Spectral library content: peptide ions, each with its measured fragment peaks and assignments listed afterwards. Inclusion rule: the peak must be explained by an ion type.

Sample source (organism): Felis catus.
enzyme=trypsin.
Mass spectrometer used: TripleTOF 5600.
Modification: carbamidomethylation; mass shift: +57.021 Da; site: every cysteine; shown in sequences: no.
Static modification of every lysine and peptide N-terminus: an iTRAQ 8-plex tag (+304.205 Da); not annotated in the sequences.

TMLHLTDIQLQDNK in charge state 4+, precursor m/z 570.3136
```text
110.0706   54 (H immonium)
406.2580   16 (b1+)
451.3174   59 (y1+)
467.2219   13 (internal-HLTD)
537.2971   23 (b2+)
650.3843   28 (b3+)
680.3967   18 (y3+)
759.4499   16 (a4+)
787.4391   73 (b4+)
1116.5980   100 (b7+)
1229.6848   25 (b8+)
1357.7303   17 (b9+)
```
Certainty: 90%

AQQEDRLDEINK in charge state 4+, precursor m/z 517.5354
```text
305.2133   65 (whole tag)
348.2533   17 (a1+)
376.2555   74 (b1+)
451.3180   69 (y1+)
500.2434   35 (internal-DRLD)
504.3075   35 (b2+)
548.3276   29 (y2-NH3+)
565.3632   52 (y2+)
695.3397   100 (b9++)
1260.6543   94 (b8+)
```
Certainty: 99%

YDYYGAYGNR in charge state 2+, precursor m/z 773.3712
```text
136.0771   18 (Y immonium)
175.1195   15 (y1+)
329.1547   8 (y3-NH3+)
468.2799   23 (b1+)
509.2472   9 (y4+)
583.3073   10 (b2+)
637.2991   13 (y6+)
800.3624   12 (y7+)
963.4400   83 (y8+)
966.4554   10 (b5+)
1078.4647   27 (y9+)
1545.7446   100 (parent+)
```
Certainty: 99%

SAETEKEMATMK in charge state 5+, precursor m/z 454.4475
```text
102.0550   37 (E immonium)
104.0550   22 (M immonium)
305.2068   100 (whole tag)
392.2486   36 (b1+)
435.2764   17 (a2+)
445.2589   21 (b2-H2O+)
451.3144   71 (y1+)
463.2741   34 (b2+)
564.3197   15 (a3+)
582.3490   35 (y2+)
592.3185   30 (b3+)
675.3598   12 (b4-H2O+)
683.3904   17 (b7-H2O++)
822.4150   11 (b5+)
1254.7014   14 (b6+)
```
Certainty: 99%